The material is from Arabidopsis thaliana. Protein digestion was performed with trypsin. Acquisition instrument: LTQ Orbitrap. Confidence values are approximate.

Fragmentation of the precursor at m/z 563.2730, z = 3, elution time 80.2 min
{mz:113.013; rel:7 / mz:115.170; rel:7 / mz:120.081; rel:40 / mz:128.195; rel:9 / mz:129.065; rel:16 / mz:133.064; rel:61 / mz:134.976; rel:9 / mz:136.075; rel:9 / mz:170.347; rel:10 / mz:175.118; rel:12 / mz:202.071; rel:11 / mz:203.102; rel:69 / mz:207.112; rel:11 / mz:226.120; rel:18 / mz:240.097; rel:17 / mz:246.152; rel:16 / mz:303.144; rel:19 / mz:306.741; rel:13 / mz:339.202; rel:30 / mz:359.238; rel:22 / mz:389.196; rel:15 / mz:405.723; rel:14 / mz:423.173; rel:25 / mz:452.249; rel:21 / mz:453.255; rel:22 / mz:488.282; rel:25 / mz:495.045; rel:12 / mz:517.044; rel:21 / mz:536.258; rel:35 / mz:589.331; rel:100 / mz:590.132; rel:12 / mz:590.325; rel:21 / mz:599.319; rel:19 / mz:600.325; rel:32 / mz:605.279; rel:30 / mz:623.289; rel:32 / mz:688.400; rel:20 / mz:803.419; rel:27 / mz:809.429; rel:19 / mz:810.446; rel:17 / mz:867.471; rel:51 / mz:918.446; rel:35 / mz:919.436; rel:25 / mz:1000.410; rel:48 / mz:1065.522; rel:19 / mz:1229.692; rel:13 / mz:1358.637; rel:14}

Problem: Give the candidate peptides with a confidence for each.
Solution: HNGNISFDDVTEIAR [very high, 99%]

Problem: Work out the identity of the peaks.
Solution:
m/z 589.33: y5
m/z 1000.41: b9
m/z 120.08: immonium F
m/z 918.45: y8
m/z 536.26: b5
m/z 623.29: b6
m/z 605.28: b6-H2O
m/z 803.42: y7
m/z 488.28: y4
m/z 423.17: b4
m/z 359.24: y3
m/z 688.40: y6
m/z 1065.52: y9
m/z 303.14: b6-H2O^2+
m/z 246.15: y2
m/z 175.12: y1

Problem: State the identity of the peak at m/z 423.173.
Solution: The annotation at m/z 423.173 is b4, which stands for the first 4 residues (HNGN), charge 1+.

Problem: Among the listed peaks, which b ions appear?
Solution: b4, b5, b6 and b9.